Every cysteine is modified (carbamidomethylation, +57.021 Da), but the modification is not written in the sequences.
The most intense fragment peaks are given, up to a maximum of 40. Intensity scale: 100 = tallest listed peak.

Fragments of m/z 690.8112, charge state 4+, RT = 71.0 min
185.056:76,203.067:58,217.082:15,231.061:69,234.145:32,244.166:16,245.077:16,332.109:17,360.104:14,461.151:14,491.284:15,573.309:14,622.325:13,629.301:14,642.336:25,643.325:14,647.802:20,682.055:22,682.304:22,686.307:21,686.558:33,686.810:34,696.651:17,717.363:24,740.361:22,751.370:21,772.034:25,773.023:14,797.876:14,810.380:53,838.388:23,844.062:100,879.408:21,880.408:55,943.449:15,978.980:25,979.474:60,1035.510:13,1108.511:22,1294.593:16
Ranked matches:
  DDTDDEIAKYDGKWEVEEMKESK: 99%
Elemental formula: C117H178N28O47S
Mass error: +1.3 ppm
Explained intensity: 76%
Protein: Calnexin (CANX, P27824)
Location: 91-113
Protein's organism: Homo sapiens
Order taken from the database: D5-E6, G12-K13, K20-E21, S22-K23
Marked peaks:
- y(2), 234.145
- y(4), 491.284
- y(5), 622.325
- y(6), 751.370
- y(7), 880.408
- y(8), 979.474
- y(9), 1108.511
- y(10), 1294.593
- y(10) 2+, 647.802
- y(12) 2+, 740.361
- y(13) 2+, 797.876
- y(14) 2+, 879.408
- y(15) 2+, 943.449
- y(15) 3+, 629.301
- y(16) 2+, 978.980
- y(17) 2+, 1035.510
- y(19) 3+, 772.034
- y(20) 3+, 810.380
- y(21) 3+, 844.062
- b(2), 231.061
- b(3), 332.109
- a(2), 203.067
- precursor-H2O 4+, 686.307
- precursor-NH3 4+, 686.558
- int(DT), 217.082
- int(DE), 245.077
- int(DDE), 360.104
- int(TDDE), 461.151
- precursor-NH3 4+ iso1, 686.810

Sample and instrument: The biological source of the sample is Homo sapiens. Recorded for this sample: strain: HCT116; material: cultured cells; health: colorectal cancer; extract: HAMMOC TiO2 phosphopeptide enrichment; method: single-shot label-free LC-MS/MS, Q Exactive; peptide input: 500 µg. The protease here was trypsin. Which fragmentation method? HCD.